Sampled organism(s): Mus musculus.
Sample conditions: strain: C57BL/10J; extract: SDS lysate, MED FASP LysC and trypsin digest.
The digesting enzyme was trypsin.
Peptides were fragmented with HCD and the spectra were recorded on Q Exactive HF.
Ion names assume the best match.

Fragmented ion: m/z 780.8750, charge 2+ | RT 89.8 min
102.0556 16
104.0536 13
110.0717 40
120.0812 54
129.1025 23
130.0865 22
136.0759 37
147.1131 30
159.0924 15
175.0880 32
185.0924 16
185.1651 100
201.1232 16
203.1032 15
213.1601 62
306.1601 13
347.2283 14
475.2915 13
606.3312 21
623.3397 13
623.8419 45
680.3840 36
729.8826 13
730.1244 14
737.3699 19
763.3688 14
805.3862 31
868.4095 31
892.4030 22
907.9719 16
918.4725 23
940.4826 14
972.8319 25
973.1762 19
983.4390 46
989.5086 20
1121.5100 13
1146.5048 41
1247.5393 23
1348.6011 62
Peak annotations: 185.1651 -> a2, 1348.6011 -> y11, 213.1601 -> b2, 983.4390 -> y8, 1146.5048 -> y9, 136.0759 -> Imm-Y, 868.4095 -> y7, 147.1131 -> y1, 1247.5393 -> y10, 129.1025 -> y1-H2O, 130.0865 -> y1-NH3, 606.3312 -> y5, 737.3699 -> y6, 185.0924 -> int. TT-H2O, 201.1232 -> int. VT, 203.1032 -> int. TT, 347.2283 -> y3, 475.2915 -> y4, 104.0536 -> Imm-M
ID: IVTTYDMMMQSLK, probability 90%
Molecular formula: C67H113N15O21S3
Precursor mass error: -2.8 ppm
Cleavages seen: 10 of 12
Neutral mass: 1559.735 Da
Order taken from the database: I1-V2, S11-L12